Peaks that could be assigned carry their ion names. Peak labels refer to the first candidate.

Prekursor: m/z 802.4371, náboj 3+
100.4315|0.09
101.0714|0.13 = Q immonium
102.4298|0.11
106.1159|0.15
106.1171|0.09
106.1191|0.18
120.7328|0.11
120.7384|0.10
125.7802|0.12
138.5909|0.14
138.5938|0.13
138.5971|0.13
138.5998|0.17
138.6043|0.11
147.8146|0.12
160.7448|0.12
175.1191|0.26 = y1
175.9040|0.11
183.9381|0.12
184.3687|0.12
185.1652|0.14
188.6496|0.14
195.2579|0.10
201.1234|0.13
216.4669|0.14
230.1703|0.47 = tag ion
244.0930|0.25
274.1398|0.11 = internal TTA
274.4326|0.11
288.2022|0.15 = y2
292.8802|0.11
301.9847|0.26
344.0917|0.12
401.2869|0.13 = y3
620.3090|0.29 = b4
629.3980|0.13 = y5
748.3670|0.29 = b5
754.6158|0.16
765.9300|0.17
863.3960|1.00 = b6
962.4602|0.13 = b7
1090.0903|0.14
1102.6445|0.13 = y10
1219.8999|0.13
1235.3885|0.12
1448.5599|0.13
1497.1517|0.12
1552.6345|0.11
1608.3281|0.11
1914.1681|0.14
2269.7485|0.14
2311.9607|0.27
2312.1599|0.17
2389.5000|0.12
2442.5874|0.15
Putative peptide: (tmt)-SSSEQDVLDLSTTALVELLR, 90%
Mods: a TMT 6/10/11-plex tag on the N-terminus
Formula: C100[13C]4H178N25[15N]O38
Precursor mass error: -0.2 ppm
Share of listed intensity explained: 35%
Backbone bonds with an ion: 9 of 19
Residues whose order the peaks leave open: S1-E4, L8-L10, S11-L15, V16-E17

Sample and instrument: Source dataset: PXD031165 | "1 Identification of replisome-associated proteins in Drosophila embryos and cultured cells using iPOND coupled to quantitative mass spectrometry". Sample organism: Drosophila melanogaster. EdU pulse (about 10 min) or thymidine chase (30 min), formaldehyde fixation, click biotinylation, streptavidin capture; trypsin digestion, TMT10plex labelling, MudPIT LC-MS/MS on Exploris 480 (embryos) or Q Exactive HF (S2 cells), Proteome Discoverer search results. Experimental condition: material: whole embryos; time: 3-5 h after egg laying (post-MZT); extract: iPOND streptavidin pull-down of EdU-labelled nascent chromatin; multiplexed conditions: EdU pulse and thymidine chase replicates. The digestion used trypsin. Which fragmentation method? HCD.